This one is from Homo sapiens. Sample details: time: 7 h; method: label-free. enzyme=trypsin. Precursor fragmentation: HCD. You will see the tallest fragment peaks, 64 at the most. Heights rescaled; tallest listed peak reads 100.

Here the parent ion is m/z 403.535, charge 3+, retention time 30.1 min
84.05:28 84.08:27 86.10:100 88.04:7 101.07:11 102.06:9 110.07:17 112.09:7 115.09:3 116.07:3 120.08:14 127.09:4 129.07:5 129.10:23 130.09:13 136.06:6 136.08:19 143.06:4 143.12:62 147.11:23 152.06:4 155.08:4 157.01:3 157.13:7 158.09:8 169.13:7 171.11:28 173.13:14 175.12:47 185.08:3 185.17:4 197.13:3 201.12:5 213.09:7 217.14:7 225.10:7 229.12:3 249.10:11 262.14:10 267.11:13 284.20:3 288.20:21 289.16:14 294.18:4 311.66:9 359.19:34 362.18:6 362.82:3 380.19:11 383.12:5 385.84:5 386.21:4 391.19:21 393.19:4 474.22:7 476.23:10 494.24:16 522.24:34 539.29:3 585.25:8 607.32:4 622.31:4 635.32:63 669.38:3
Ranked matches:
1. EHLNIQDPDK, probability 0.99
PTMs: none
Molecular formula: C51H81N15O19
Explained intensity: 44%
Backbone bonds with an ion: 8 of 9
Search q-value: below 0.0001
Source protein: Spermatogenesis-defective protein 39 homolog (VIPAS39, Q9H9C1)
Location: 260-269
Organism: Homo sapiens
Measured neutral mass: 1207.583 Da
Residues whose order the peaks leave open: E1-H2
Fragment ions: [(84.05, "Imm-E-H2O"), (84.08, "Imm-K-NH3"), (86.10, "Imm-L/I"), (88.04, "Imm-D"), (101.07, "Imm-Q"), (102.06, "a1"), (110.07, "Imm-H"), (129.10, "y1-H2O"), (130.09, "y1-NH3"), (147.11, "y1"), (249.10, "b2-H2O"), (262.14, "y2"), (267.11, "b2"), (359.19, "y3"), (362.18, "b3-H2O"), (380.19, "b3"), (474.22, "y4"), (476.23, "b4-H2O"), (494.24, "b4"), (585.25, "y5-NH3"), (607.32, "b5")]